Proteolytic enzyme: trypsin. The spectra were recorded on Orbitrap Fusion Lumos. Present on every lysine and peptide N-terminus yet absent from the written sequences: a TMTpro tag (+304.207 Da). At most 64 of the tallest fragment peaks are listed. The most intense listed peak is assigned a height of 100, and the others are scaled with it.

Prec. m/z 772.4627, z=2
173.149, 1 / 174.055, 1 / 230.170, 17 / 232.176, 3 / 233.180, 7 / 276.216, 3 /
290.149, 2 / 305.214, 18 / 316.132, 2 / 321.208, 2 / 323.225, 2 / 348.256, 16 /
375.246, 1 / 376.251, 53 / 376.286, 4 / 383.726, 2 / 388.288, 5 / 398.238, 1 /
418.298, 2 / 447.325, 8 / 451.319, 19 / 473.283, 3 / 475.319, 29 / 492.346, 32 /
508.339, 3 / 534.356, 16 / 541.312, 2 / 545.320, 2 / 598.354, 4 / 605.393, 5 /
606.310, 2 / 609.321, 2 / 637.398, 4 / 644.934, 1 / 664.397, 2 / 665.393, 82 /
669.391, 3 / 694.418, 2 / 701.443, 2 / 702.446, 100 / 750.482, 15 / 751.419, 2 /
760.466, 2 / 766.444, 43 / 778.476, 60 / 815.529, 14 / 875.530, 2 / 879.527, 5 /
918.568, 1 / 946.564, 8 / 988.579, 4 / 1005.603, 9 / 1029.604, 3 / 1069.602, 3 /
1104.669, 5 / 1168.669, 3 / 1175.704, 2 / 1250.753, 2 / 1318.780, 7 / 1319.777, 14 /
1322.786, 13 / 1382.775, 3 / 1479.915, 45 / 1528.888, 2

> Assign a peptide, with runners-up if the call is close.
AVW[Trp->Kynurenin]LPAM[Oxidation]K - high, 90%

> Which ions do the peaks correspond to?
451.319 -> y1, 598.354 -> y2, 669.391 -> y3, 766.444 -> y4, 383.726 -> y4++, 879.527 -> y5, 1069.602 -> y6, 1168.669 -> y7, 376.251 -> b1, 475.319 -> b2, 665.393 -> b3, 778.476 -> b4, 875.530 -> b5, 946.564 -> b6, 534.356 -> y2-CH4SO, 605.393 -> y3-CH4SO, 702.446 -> y4-CH4SO, 815.529 -> y5-CH4SO, 1005.603 -> y6-CH4SO, 1104.669 -> y7-CH4SO, 760.466 -> b4-H2O, 1029.604 -> b7-CH4SO, 348.256 -> a1, 447.325 -> a2, 637.398 -> a3, 750.482 -> a4, 918.568 -> a6, 290.149 -> VW[Trp->Kynurenin] internal, 316.132 -> PAM[Oxidation] internal, 305.214 -> tag ion

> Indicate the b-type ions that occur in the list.
b1, b2, b3, b4, b5 and b6.

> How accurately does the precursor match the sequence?
Expected m/z 772.4617; deviation +1.2 ppm.